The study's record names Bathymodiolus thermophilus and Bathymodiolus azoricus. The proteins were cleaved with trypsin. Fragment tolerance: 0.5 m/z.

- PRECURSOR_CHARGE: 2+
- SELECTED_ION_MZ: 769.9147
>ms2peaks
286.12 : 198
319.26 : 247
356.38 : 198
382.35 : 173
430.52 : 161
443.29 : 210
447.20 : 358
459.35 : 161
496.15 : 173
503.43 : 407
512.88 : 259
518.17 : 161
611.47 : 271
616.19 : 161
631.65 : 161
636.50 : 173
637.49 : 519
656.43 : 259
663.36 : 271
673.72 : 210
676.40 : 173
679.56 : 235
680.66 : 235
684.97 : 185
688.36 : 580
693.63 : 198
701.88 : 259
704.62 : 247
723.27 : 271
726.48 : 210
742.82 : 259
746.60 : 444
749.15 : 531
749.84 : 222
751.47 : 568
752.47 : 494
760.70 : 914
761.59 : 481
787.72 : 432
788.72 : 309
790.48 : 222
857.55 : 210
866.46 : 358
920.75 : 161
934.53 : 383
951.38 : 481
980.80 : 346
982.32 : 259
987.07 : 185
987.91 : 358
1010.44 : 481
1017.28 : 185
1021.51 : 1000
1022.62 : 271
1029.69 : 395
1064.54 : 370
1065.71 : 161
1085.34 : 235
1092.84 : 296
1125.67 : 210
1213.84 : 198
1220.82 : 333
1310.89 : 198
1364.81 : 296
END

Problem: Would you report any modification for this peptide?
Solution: No, there is none to report.

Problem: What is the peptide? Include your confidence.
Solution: {"VEAFASFNGLAITAK": "high"}

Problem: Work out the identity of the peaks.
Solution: 319.26 [y3 +TAK], 503.43 [y5 +AI], 673.72 [y7 +GL], 787.72 [y8 +N], 934.53 [y9 +F], 1021.51 [y10 +S], 1092.84 [y11 +A], 1310.89 [y13 +AF], 447.20 [b4], 518.17 [b5 +A], 866.46 [b8 +SFN], 1220.82 [b12], 760.70 [prec-H2O 2+], 1022.62 [y10 13C]

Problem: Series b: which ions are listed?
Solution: b4, b5, b8 and b12.